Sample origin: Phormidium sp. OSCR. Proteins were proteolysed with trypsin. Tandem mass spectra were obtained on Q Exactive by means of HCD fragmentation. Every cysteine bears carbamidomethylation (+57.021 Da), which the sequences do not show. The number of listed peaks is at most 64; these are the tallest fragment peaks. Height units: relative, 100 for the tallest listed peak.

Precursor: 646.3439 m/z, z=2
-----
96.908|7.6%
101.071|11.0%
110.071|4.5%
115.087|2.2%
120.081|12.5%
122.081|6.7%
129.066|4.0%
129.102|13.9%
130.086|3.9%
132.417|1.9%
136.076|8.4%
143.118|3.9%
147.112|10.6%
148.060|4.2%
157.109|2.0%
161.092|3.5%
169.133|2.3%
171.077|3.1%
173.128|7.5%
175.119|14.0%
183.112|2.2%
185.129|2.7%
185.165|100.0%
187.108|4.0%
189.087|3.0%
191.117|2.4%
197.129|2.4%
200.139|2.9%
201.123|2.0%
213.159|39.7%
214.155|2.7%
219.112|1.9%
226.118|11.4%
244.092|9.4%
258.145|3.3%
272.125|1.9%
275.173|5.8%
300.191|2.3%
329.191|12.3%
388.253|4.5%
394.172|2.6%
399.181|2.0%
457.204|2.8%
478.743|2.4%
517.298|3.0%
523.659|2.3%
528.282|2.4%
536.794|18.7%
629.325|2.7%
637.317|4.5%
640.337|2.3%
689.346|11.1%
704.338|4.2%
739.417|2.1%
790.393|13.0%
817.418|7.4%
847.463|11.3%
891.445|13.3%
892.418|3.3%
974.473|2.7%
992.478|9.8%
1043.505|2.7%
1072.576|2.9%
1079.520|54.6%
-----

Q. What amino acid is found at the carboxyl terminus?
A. K (lysine).

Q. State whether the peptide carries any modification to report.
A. No reportable modification.

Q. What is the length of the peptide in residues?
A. A total of 13 residues.

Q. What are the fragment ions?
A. internal GA-28 = 101.07; internal GA = 129.07; y1-18 = 129.10; y1-17 = 130.09; y1 = 147.11; internal ST-28 = 161.09; internal ST-18 = 171.08; a2 = 185.17; internal VS = 187.11; internal ST = 189.09; y2-18 = 200.14; y2-17 = 201.12; b2 = 213.16; y3-17 = 258.15; y3 = 275.17; b3 = 300.19; y4 = 388.25; y5 = 517.30; y7 = 689.35; y8 = 790.39; y9 = 891.45; y10-18 = 974.47; y10 = 992.48; y11 = 1079.52

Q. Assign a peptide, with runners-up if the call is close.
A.
* IVSTTTGDELGAK (0.99)

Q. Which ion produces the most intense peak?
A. m/z 185.165, ion a2, the first 2 residues (IV), charge 1+, minus CO.